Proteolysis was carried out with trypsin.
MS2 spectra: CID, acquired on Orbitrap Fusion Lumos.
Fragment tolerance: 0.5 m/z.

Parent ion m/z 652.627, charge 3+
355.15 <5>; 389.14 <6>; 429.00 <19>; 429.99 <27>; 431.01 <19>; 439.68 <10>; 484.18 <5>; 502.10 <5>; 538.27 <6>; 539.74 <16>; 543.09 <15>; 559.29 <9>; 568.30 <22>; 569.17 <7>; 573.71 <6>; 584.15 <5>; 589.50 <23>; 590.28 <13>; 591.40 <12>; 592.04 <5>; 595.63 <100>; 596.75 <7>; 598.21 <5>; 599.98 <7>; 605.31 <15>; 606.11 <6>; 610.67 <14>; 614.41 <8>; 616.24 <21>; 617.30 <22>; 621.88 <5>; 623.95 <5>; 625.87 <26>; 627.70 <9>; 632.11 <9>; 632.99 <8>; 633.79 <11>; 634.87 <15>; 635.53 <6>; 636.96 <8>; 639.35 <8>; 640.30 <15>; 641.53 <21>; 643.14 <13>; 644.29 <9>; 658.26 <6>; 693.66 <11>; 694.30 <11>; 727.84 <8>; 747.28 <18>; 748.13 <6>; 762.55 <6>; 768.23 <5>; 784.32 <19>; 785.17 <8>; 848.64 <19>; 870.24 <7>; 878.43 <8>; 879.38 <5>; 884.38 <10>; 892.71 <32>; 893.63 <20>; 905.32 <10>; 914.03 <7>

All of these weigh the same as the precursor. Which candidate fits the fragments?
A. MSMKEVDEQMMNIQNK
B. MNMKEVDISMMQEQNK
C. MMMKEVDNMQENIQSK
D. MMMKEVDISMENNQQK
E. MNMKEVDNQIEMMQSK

MSMKEVDEQMMNIQNK, labeled A.

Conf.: 0.99
Fragment annotation:
| m/z | ion |
|---|---|
| 389.14 | y3 |
| 616.24 | y5 |
| 747.28 | y6 |
| 878.43 | y7 |
| 568.30 | y9(2+) |
| 625.87 | y10(2+) |
| 539.74 | b9(2+) |
| 605.31 | b10(2+) |
| 727.84 | b12(2+) |
| 784.32 | b13(2+) |
| 848.64 | b14(2+) |
| 905.32 | b15(2+) |
| 748.13 | y6 13C |
| 879.38 | y7 13C |